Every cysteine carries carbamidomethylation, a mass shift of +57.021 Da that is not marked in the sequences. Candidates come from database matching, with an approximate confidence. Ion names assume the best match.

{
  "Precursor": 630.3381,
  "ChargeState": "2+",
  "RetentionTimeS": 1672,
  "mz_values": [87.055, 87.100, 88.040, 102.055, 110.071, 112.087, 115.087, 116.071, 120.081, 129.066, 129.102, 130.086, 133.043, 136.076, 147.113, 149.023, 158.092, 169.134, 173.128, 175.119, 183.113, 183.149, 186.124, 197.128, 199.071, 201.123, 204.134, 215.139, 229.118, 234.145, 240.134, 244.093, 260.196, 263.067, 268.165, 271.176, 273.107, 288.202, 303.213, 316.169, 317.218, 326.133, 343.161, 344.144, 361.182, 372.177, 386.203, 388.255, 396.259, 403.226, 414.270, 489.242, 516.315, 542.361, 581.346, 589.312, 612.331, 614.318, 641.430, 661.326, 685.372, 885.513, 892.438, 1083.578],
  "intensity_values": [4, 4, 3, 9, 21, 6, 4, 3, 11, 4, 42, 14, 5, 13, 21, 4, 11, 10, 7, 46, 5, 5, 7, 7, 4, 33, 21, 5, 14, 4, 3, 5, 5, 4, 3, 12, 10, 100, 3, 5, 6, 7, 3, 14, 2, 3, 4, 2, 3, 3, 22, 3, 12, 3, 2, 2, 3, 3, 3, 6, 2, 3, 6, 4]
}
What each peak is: 147.113 = y1; 204.134 = y2; 317.218 = y3; 414.270 = y4; 542.361 = y5; 641.430 = y6; 229.118 = b2; 129.102 = y1-H2O; 130.086 = y1-NH3; 186.124 = y2-H2O; 396.259 = y4-H2O; 201.123 = a2; 268.165 = internal-PIG; 343.161 = internal-NEV; 87.055 = immonium N; 88.040 = immonium D; 102.055 = immonium E
Possible identities:
  IDM(+15.99)NEVKPIGK: confident, 98%
Molecular formula: C54H94N14O18S | Precursor mass error: +2.0 ppm | Backbone bonds with an ion: 7 of 10 | Species: Schistosoma mansoni | Observed mass: 1258.662 Da

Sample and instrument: Sample species: Schistosoma mansoni. Conditions of this sample: material: male head; time: adult, 45 days after mouse infection; sex: male. Enzyme used for proteolysis: trypsin.